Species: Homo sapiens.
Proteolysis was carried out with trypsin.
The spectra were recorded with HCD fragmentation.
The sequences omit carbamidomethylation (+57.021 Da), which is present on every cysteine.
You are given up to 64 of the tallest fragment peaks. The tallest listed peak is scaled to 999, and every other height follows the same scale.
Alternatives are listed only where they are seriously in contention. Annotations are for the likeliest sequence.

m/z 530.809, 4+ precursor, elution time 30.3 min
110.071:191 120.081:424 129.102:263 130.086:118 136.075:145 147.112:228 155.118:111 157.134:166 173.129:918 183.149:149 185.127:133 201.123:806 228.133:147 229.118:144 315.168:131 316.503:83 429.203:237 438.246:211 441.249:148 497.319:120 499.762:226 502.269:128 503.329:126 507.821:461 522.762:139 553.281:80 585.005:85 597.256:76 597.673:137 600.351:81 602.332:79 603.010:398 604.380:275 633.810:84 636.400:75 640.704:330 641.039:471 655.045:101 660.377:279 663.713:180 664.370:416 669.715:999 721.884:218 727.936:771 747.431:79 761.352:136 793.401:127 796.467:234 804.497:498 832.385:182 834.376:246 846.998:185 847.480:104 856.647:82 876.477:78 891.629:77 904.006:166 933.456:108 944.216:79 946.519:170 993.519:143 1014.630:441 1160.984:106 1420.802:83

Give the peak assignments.
669.715 y18³⁺; 173.129 a2; 201.123 b2; 727.936 y13²⁺; 804.497 y7; 641.039 y17³⁺ M+1; 507.821 y9²⁺; 1014.630 y9; 603.010 y16³⁺; 640.704 y17³⁺; 604.380 y5; 129.102 y1-H2O; 796.467 y14²⁺; 147.112 y1; 110.071 immonium H; 846.998 y15²⁺; 904.006 y16²⁺; 441.249 internal PSQK; 228.133 internal IN; 315.168 internal SIN; 503.329 y4; 130.086 y1-NH3; 602.332 b11²⁺

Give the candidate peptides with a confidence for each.
LSINTHPSQKPLSITVRTK
Match confidence: confident, 99%

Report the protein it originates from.
Complement C3 (C3, P01024), residues 409 to 427.

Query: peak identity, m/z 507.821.
Peak m/z 507.821 -> y9²⁺: the last 9 residues (PLSITVRTK), charge 2+.